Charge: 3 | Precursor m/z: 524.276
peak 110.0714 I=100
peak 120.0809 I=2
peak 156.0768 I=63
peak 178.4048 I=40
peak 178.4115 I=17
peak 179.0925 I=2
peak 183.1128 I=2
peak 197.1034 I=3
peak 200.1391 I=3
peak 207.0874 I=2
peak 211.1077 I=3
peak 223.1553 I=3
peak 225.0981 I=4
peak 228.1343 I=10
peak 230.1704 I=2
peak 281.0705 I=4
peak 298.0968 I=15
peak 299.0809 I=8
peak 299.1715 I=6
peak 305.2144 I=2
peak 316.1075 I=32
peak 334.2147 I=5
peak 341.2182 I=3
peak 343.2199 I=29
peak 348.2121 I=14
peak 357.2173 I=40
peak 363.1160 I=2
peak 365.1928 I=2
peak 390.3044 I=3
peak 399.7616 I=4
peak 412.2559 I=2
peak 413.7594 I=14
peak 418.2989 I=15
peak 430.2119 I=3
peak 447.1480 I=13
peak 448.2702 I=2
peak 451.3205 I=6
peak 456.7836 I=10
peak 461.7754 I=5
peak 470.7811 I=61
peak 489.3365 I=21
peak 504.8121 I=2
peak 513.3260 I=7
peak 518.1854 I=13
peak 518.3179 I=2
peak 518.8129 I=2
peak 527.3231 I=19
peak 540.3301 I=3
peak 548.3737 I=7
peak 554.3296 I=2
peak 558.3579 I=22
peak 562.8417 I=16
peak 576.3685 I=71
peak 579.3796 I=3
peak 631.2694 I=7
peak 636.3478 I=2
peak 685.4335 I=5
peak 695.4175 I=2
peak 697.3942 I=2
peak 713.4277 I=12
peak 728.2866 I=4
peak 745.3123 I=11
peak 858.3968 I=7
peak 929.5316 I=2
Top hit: [+304.2071]-LASHLNLAMC[+57.0215]H
Reliability: 99%
PTMs: a TMTpro tag on the N-terminus and carbamidomethylation on C10; Monoisotopic mass: 1569.8080 Da; Explained intensity: 80%; Bond coverage: 10 of 10; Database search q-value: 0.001; Source protein: Peptidyl-prolyl cis-trans isomerase FKBP4 (FKBP4, Q02790); Order not shown by the fragments: none
Peak labels:
peak 110.0714 I=100 = imm H
peak 120.0809 I=2 = unassigned
peak 156.0768 I=63 = y1
peak 178.4048 I=40 = unassigned
peak 178.4115 I=17 = unassigned
peak 179.0925 I=2 = unassigned
peak 183.1128 I=2 = unassigned
peak 197.1034 I=3 = internal SH-CO
peak 200.1391 I=3 = internal LN-CO
peak 207.0874 I=2 = internal SH-H2O
peak 211.1077 I=3 = unassigned
peak 223.1553 I=3 = unassigned
peak 225.0981 I=4 = internal SH
peak 228.1343 I=10 = internal LN
peak 230.1704 I=2 = unassigned
peak 281.0705 I=4 = unassigned
peak 298.0968 I=15 = y2-H2O
peak 299.0809 I=8 = unassigned
peak 299.1715 I=6 = internal NLA
peak 305.2144 I=2 = cleaved tag
peak 316.1075 I=32 = y2
peak 334.2147 I=5 = unassigned
peak 341.2182 I=3 = internal LNL
peak 343.2199 I=29 = unassigned
peak 348.2121 I=14 = b4-H2O^2+
peak 357.2173 I=40 = b4^2+
peak 363.1160 I=2 = internal AMC[+57.0215]
peak 365.1928 I=2 = internal HLN
peak 390.3044 I=3 = a1
peak 399.7616 I=4 = unassigned
peak 412.2559 I=2 = internal LNLA
peak 413.7594 I=14 = b5^2+
peak 418.2989 I=15 = b1
peak 430.2119 I=3 = internal NLAM
peak 447.1480 I=13 = y3
peak 448.2702 I=2 = unassigned
peak 451.3205 I=6 = unassigned
peak 456.7836 I=10 = unassigned
peak 461.7754 I=5 = b6-H2O^2+
peak 470.7811 I=61 = b6^2+
peak 489.3365 I=21 = b2
peak 504.8121 I=2 = unassigned
peak 513.3260 I=7 = unassigned
peak 518.1854 I=13 = y4
peak 518.3179 I=2 = b7-H2O^2+
peak 518.8129 I=2 = b7-NH3^2+
peak 527.3231 I=19 = b7^2+
peak 540.3301 I=3 = unassigned
peak 548.3737 I=7 = a3
peak 554.3296 I=2 = b8-NH3^2+
peak 558.3579 I=22 = b3-H2O
peak 562.8417 I=16 = b8^2+
peak 576.3685 I=71 = b3
peak 579.3796 I=3 = unassigned
peak 631.2694 I=7 = y5
peak 636.3478 I=2 = unassigned
peak 685.4335 I=5 = a4
peak 695.4175 I=2 = b4-H2O
peak 697.3942 I=2 = unassigned
peak 713.4277 I=12 = b4
peak 728.2866 I=4 = y6-NH3
peak 745.3123 I=11 = y6
peak 858.3968 I=7 = y7
peak 929.5316 I=2 = unassigned

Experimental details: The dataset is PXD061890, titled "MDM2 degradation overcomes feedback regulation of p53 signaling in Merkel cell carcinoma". The origin of the sample is Homo sapiens. Digestion enzyme: trypsin. Acquired on Orbitrap Fusion Lumos with HCD.